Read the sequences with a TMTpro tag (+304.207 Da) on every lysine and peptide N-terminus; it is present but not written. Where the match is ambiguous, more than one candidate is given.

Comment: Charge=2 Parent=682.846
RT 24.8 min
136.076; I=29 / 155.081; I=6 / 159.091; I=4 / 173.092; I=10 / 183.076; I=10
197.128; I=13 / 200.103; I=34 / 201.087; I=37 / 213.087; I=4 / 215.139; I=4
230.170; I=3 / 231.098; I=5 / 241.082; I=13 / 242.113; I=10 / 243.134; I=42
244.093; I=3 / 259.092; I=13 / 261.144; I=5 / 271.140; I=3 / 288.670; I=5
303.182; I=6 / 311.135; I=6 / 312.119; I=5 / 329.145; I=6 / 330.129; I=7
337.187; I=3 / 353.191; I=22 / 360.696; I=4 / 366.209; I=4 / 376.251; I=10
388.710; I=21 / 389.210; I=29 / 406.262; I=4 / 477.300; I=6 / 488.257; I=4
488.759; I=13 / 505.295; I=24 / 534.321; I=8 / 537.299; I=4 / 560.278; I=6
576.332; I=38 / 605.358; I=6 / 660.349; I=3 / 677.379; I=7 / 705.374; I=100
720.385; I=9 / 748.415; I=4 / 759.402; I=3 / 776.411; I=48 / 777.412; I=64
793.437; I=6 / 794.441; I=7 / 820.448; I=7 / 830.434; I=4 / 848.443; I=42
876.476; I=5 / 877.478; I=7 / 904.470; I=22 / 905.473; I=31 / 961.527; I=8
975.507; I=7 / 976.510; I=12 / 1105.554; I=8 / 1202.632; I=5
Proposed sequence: AEAEAQAEEL
Certainty: very high, 99%
Chemical formula: C51[13C]7H94N12[15N]2O23
Monoisotopic mass: 1363.6792 Da
Explained intensity: 39%
Precursor neutral mass: 1363.677 Da
Termini: one end was not made by the enzyme
Stretches of unproven order: E9-L10
Peak identities: 705.374 is b4 | 776.411 is b5 | 243.134 is y2-H2O | 576.332 is b3 | 505.295 is b2 | 904.470 is b6 | 376.251 is b1 | 677.379 is a4 | 975.507 is b7 | 330.129 is internal-EAE | 477.300 is a2 | 311.135 is internal-EAQ-H2O | 329.145 is internal-EAQ | 312.119 is internal-EAE-H2O | 261.144 is y2 | 876.476 is a6 | 748.415 is a5 | 271.140 is internal-AQA

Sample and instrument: In terms of species, the sample is from Mus musculus. The sample: extract: streptavidin-enriched biotinylated proteins; fraction: fraction 2. The protease used was trypsin. The fragmentation method was HCD.